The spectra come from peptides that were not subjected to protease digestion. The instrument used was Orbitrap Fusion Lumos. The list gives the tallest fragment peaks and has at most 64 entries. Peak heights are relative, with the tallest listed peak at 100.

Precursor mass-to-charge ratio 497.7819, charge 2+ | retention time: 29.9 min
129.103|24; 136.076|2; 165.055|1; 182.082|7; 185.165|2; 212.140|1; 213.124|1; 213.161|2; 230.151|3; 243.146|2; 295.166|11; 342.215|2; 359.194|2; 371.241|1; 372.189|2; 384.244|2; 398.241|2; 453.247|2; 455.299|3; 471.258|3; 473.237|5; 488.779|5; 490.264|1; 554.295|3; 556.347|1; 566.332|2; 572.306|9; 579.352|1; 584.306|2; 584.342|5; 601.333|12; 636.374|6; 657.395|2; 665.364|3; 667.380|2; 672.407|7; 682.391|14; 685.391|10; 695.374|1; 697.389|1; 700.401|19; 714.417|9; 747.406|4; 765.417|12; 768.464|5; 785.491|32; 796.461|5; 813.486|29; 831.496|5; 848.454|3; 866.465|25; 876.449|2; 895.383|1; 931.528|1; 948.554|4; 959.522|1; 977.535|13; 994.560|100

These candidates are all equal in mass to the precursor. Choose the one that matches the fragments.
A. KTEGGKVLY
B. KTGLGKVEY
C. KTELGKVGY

A (KTEGGKVLY). The counts of b and y ions that match are 12 for A, 5 for B and 8 for C.

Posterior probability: 99%
Fragment matches: 994.560 is p+; 785.491 is a8+; 813.486 is b8+; 866.465 is y8+; 700.401 is b7+; 682.391 is b7-H2O+; 601.333 is b6+; 765.417 is y7+; 295.166 is y2+; 182.082 is y1+; 672.407 is a7+; 636.374 is y6+; 796.461 is b8-NH3+; 488.779 is p-H2O++; 473.237 is b5+; 747.406 is y7-H2O+; 848.454 is y8-H2O+; 230.151 is b2+; 359.194 is b3+; 243.146 is int GGK; 342.215 is int GGKV; 136.076 is Y immonium; 398.241 is b8-H2O++; 584.306 is b6-NH3+; 372.189 is int EGGK; 213.124 is b2-NH3+; 579.352 is y5+; 212.140 is b2-H2O+